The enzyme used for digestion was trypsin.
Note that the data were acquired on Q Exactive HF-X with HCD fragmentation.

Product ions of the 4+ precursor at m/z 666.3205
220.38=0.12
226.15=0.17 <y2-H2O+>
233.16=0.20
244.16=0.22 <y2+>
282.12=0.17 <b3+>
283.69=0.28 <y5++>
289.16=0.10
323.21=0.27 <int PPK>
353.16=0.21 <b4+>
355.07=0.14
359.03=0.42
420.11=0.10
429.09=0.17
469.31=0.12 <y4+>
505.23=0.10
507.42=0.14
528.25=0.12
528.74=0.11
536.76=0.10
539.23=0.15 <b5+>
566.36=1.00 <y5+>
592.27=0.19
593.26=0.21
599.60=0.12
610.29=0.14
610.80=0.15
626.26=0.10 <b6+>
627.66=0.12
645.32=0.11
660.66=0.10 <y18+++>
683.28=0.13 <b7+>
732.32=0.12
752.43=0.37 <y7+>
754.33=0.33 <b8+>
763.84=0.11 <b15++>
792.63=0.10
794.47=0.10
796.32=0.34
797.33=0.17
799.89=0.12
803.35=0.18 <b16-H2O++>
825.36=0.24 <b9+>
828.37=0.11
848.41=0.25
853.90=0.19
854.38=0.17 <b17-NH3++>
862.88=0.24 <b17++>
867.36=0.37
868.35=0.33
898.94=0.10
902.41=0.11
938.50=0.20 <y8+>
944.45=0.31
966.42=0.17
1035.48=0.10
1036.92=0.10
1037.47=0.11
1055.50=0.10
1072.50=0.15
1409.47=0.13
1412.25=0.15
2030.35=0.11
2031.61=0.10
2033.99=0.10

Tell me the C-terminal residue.
K = lysine.

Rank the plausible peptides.
SGHAWSGAANQEDKSPTWGEPPKPK (firm)

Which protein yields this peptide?
Trinucleotide repeat-containing gene 6C protein (TNRC6C, Q9HCJ0), residues 764 to 788.

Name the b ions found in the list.
b3, b4, b5, b6, b7, b8, b9, b15 and b17.

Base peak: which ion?
The m/z 566.36 peak is y5+, meaning the last 5 residues (PPKPK), charge 1+.